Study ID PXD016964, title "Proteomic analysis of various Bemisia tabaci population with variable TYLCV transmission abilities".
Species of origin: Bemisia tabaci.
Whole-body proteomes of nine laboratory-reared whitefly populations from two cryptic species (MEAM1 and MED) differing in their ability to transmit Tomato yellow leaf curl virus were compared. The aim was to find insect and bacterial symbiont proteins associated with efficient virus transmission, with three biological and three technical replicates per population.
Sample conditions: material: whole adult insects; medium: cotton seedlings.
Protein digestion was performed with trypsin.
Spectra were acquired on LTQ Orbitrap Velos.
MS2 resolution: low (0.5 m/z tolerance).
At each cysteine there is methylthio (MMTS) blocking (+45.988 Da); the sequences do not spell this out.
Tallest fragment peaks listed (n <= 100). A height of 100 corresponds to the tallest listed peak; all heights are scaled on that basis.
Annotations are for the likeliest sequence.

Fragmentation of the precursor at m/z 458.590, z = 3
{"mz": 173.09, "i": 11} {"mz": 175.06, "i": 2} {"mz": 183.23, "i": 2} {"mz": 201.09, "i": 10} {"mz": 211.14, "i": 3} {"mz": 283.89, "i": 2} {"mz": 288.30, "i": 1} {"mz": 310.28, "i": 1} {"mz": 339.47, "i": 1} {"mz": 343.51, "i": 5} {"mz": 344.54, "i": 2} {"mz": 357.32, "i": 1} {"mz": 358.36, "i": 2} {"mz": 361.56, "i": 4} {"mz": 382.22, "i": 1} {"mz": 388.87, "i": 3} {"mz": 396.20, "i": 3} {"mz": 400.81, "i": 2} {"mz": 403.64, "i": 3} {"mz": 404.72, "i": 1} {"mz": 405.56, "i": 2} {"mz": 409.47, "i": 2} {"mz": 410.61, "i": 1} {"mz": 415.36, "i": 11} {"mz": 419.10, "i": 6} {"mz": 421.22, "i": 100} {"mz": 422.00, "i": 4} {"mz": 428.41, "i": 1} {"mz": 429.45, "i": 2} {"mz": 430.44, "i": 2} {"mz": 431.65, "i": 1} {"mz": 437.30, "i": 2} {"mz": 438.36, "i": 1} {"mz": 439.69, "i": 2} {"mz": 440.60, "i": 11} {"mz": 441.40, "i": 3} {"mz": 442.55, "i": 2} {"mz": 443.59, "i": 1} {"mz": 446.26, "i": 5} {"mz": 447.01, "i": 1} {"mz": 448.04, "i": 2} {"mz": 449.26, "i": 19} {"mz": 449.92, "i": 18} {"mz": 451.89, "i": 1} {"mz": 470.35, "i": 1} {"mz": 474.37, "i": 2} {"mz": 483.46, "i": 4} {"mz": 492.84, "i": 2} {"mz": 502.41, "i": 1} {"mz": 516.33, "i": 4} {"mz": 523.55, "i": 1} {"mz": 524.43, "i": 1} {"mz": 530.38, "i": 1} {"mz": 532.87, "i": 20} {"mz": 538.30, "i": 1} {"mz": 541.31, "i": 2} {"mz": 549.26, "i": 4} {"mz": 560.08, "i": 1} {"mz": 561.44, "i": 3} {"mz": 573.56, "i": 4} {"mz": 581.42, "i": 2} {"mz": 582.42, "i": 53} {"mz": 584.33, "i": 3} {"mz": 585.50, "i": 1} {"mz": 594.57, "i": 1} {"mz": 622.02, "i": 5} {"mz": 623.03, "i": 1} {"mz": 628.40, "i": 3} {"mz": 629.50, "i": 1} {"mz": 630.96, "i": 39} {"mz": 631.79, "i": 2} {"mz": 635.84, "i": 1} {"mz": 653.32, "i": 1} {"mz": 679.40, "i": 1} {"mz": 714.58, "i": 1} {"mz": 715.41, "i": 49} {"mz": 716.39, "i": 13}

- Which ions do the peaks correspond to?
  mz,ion
584.33,y(5)
483.46,y(8)^2+
532.87,y(9)^2+
582.42,y(10)^2+
630.96,y(11)^2+
421.22,y(11)^3+
211.14,b(2)
516.33,b(9)^2+
585.50,y(5) isotope

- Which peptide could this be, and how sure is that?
  LPVVEDHQLPAR
Reliability: 99%
Also possible: none